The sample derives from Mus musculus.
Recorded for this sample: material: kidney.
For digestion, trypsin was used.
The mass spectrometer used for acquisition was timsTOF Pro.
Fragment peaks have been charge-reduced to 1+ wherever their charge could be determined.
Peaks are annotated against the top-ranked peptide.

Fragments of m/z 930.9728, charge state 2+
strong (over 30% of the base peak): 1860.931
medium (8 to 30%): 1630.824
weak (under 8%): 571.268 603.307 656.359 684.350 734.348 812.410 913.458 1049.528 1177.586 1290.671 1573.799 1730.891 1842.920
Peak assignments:
| m/z | ion |
|---|---|
| 603.307 | y5 |
| 734.348 | y6 |
| 1049.528 | y8 |
| 1177.586 | y9 |
| 1290.671 | y10 |
| 1573.799 | y12 |
| 1630.824 | y13 |
| 571.268 | b5 |
| 684.350 | b6 |
| 812.410 | b7 |
| 913.458 | b8 |
| 656.359 | a6 |
| 1860.931 | precursor |
Suggested sequence: MVGPWIQTK(+86.04)MEEIGR (highly likely)
Modified residues: hydroxyisobutyrylation on K9 | Molecular formula: C82H133N21O24S2 | Theoretical neutral mass: 1859.9274 Da | Share of listed intensity explained: 97% | Cleavages seen: 8 of 14 | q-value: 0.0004 | Peptide ends: one end was not made by the enzyme | Residues the ladder does not order: M1-V2, P4-W5, E11-R15